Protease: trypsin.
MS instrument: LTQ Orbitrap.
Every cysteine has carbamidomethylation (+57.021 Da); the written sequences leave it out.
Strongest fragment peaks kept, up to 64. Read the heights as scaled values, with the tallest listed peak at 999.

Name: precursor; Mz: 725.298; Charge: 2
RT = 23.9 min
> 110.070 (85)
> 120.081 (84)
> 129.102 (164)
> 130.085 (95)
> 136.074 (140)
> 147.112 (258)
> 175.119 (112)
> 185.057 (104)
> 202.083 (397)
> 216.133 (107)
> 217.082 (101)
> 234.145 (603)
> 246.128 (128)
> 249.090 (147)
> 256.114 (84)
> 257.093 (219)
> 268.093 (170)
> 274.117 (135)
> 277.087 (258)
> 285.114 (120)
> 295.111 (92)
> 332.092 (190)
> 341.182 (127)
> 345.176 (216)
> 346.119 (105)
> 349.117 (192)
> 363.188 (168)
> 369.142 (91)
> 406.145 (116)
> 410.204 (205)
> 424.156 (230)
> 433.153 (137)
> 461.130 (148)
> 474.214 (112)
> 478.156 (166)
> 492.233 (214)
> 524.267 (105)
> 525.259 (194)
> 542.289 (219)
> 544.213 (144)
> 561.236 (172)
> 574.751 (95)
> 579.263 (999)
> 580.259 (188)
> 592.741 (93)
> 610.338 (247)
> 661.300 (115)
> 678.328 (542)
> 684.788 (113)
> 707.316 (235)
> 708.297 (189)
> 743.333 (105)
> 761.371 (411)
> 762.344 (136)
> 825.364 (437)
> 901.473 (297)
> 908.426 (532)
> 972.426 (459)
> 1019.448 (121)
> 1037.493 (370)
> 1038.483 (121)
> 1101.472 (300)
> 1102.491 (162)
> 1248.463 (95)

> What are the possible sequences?
SNM[+15.9949]EFM[+15.9949]VSEESK
P(correct): 99%
Not ruled out: none found

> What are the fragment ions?
120.081 -> immonium F | 129.102 -> y1-H2O | 130.085 -> y1-NH3 | 147.112 -> y1 | 185.057 -> b2-NH3 | 202.083 -> b2 | 216.133 -> y2-H2O | 217.082 -> internal SE | 234.145 -> y2 | 249.090 -> internal M[+15.9949]E-CO | 277.087 -> internal M[+15.9949]E | 295.111 -> internal FM[+15.9949] | 332.092 -> b3-NH3 | 345.176 -> y3-H2O | 349.117 -> b3 | 363.188 -> y3 | 433.153 -> internal SEES | 461.130 -> b4-NH3 | 474.214 -> y4-H2O | 478.156 -> b4 | 492.233 -> y4 | 579.263 -> y5 | 661.300 -> y6-NH3 | 678.328 -> y6 | 761.371 -> y7-CH4SO | 825.364 -> y7 | 972.426 -> y8 | 1101.472 -> y9

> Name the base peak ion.
m/z 579.263 is labelled y5, which refers to the last 5 residues (SEESK), charge 1+.

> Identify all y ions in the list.
y1, y2, y3, y4, y5, y6, y7, y8 and y9.

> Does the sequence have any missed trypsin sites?
No missed cleavages.